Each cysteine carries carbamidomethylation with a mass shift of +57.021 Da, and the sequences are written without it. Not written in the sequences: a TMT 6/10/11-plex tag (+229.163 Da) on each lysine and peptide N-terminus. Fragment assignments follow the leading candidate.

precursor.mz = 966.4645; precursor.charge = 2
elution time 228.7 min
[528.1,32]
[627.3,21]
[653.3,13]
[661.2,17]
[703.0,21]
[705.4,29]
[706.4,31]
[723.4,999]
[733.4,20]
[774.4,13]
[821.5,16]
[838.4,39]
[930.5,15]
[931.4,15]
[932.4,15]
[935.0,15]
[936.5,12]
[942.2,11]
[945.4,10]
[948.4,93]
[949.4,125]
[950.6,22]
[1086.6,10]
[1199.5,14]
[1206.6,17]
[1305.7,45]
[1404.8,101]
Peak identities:
  528.1 y4
  627.3 y5
  1305.7 b10
  1404.8 b11
  705.4 a5
Interpretation: GILGYTEDQVVSCDF
Match confidence: 90%
PTMs: only the fixed ones | Formula: C82[13C]4H131N18[15N]O29S | Theoretical neutral mass: 1930.9185 Da | Precursor error: -2.1 ppm | Cleavages seen: 2 of 14 | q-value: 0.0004 | Observed mass: 1930.914 Da | Termini: one end was not made by the enzyme | Stretches of unproven order: G1-V10, S12-F15

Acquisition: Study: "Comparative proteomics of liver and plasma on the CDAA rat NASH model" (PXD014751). The material is from Rattus norvegicus. Conditions of this sample: strain: Han Wistar (RjHan:WI); time: 12 weeks on diet; diet: CDAA and CSAA animals mixed in one TMT plex. For digestion, trypsin was used. Precursors were fragmented using CID; instrument: Orbitrap Fusion Lumos. Fragment tolerance: 0.5 m/z.